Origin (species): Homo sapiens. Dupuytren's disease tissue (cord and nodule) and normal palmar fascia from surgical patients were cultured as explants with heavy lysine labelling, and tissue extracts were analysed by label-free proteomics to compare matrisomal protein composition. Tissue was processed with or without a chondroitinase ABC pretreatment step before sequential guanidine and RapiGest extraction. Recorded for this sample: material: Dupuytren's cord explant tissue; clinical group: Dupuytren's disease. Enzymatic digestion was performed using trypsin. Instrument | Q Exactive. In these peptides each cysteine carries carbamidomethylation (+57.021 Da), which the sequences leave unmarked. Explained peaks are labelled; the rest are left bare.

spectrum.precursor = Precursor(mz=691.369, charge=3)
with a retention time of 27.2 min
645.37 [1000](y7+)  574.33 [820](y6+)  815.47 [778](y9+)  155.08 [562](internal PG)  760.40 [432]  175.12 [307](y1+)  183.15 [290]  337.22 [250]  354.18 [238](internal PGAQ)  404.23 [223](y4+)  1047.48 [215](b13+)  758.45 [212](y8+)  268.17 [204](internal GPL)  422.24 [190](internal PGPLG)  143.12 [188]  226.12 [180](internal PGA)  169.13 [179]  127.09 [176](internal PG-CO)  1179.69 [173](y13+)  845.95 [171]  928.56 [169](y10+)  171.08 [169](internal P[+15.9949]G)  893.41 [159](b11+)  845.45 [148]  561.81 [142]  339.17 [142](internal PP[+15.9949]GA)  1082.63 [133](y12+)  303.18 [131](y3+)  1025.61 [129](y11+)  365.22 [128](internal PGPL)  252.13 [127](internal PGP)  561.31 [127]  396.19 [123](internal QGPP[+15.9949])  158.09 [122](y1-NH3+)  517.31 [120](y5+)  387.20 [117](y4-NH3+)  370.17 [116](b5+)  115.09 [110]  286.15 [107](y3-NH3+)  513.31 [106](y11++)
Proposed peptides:
- GSPGAQGPP[+15.9949]GAPGPLGIAGITGAR	65%
- other	35%